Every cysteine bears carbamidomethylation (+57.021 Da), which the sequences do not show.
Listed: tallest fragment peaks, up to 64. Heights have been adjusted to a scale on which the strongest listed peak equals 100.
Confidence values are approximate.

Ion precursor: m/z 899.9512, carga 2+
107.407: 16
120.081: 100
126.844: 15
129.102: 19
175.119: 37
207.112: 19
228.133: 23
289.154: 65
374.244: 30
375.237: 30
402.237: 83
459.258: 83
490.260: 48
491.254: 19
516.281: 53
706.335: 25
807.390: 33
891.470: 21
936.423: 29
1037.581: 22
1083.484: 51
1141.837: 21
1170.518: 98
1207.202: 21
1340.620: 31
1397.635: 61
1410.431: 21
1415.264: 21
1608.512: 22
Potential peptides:
1) (fo)-LFIGGLSFETTDDSLR: 90%
Chemical formula: C80H123N19O28
Monoisotopic mass: 1797.8785 Da
Error: +5.2 ppm
Bond coverage: 12 of 15
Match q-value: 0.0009
Measured neutral mass: 1797.888 Da
Order not shown by the fragments: L1-F2, T11-D12, S14-L15
Explained peaks: imm. F = 120.08 | y(1) = 175.12 | internal IGG = 228.13 | b(2) = 289.15 | a(3) = 374.24 | y(3) = 375.24 | b(3) = 402.24 | b(4) = 459.26 | y(4) = 490.26 | b(5) = 516.28 | y(6) = 706.34 | y(7) = 807.39 | y(8) = 936.42 | y(9) = 1083.48 | y(10) = 1170.52 | y(12) = 1340.62 | y(13) = 1397.64

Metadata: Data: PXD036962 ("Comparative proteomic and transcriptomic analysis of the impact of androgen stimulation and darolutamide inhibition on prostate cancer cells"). Taxon: Homo sapiens. Sample details: strain: VCaP; material: prostate cancer cell line. Digested with trypsin. Precursors were fragmented using HCD; instrument: Q Exactive Plus.